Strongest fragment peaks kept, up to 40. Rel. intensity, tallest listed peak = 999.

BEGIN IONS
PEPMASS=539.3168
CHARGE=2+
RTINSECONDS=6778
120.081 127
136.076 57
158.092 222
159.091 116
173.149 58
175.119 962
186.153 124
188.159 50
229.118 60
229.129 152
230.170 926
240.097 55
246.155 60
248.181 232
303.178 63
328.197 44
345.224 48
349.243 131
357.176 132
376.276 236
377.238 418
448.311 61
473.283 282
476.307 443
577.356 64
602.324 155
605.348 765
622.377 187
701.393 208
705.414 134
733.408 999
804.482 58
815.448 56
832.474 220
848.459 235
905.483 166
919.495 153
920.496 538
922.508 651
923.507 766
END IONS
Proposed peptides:
1. [+229.1629]-FVEQVAR	confident, 99%
Modifications: a TMT 6/10/11-plex tag on the N-terminus
Elemental formula: C46[13C]4H81N12[15N]O13
Calculated monoisotopic mass: 1076.6181 Da
Precursor mass error: +0.8 ppm
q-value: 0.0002
Residues whose order the peaks leave open: none
Peak identities:
733.408 b4
175.119 y1
230.170 intact tag
605.348 b3
476.307 b2
377.238 b1
473.283 y4
158.092 y1-NH3
832.474 b5
701.393 y6
602.324 y5
229.129 y2-NH3
705.414 a4
357.176 internal VEQ
349.243 a1
120.081 immonium F
577.356 a3
448.311 a2
229.118 internal VE
246.155 y2
804.482 a5
815.448 b5-NH3
345.224 y3
328.197 y3-NH3

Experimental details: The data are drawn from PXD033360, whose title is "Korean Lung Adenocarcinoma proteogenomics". Sampled organism(s): Homo sapiens. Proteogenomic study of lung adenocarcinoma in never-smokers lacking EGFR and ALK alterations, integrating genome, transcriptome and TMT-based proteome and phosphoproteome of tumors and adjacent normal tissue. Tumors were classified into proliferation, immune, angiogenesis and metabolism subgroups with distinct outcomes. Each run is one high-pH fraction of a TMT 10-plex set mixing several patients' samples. Digestion was done with trypsin. Fragmentation was carried out by HCD, with Q Exactive as the instrument.